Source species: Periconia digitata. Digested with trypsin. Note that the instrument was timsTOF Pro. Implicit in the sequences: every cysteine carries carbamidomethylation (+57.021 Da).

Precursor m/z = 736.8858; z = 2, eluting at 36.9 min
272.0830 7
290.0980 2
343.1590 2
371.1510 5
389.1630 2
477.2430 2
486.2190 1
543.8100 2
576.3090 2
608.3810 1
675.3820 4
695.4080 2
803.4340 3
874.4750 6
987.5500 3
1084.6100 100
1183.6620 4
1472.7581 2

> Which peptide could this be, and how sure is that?
1. DSSVPLAQVVSGWK (prob. 0.99)

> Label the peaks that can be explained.
272.0830 b3-H2O | 290.0980 b3 | 371.1510 b4-H2O | 389.1630 b4 | 477.2430 y4 | 486.2190 b5 | 576.3090 y5 | 675.3820 y6 | 803.4340 y7 | 874.4750 y8 | 987.5500 y9 | 1084.6100 y10 | 1183.6620 y11 | 1472.7581 precursor

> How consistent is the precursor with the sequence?
We calculate m/z 736.8908, so the error is -6.8 ppm.

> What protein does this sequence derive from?
Ribosome maturation protein SDO1/SBDS N-terminal domain-containing protein (PDIGIT_LOCUS12853, A0A9W4UPD6), residues 36 to 49.

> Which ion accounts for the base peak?
Assignment for m/z 1084.6100: y10, i.e. the last 10 residues (PLAQVVSGWK), charge 1+.

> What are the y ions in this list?
y4, y5, y6, y7, y8, y9, y10 and y11.